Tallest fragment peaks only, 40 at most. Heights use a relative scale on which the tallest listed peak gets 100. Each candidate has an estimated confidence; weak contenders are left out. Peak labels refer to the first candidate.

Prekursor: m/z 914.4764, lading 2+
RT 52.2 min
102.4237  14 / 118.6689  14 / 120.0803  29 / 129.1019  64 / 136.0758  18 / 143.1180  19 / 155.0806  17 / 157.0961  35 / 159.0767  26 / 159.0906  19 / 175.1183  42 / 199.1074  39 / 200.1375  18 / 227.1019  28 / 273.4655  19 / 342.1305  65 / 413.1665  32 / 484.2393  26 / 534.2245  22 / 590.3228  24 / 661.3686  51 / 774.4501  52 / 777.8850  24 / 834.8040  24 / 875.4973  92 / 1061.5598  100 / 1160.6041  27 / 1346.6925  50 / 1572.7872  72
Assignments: {"175.1183": "y1 +R", "590.3228": "y6", "661.3686": "y7 +A", "774.4501": "y8 +L", "875.4973": "y9 +T", "1061.5598": "y10 +E(cam)", "1160.6041": "y11 +V", "1346.6925": "y13 +DA", "1572.7872": "y15 +PE", "157.0961": "b2 +GV", "777.8850": "y15-H2O++", "129.1019": "a2", "159.0767": "int(GT)", "199.1074": "int(PE-CO)", "227.1019": "int(PE)", "342.1305": "int(PED)", "413.1665": "int(PEDA)"}
Assignment: GVVPEDAVE(cam)TLAGSLGTR (90%)
PTMs: carbamidomethylation on E9
Error: +0.5 ppm
Share of listed intensity explained: 77%
Bond coverage: 10 of 17
Protein's organism: Mus musculus
Measured neutral mass: 1826.938 Da

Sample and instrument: Source species: Mus musculus. The proteins were cleaved with trypsin. Spectra were recorded on Orbitrap Eclipse using HCD fragmentation.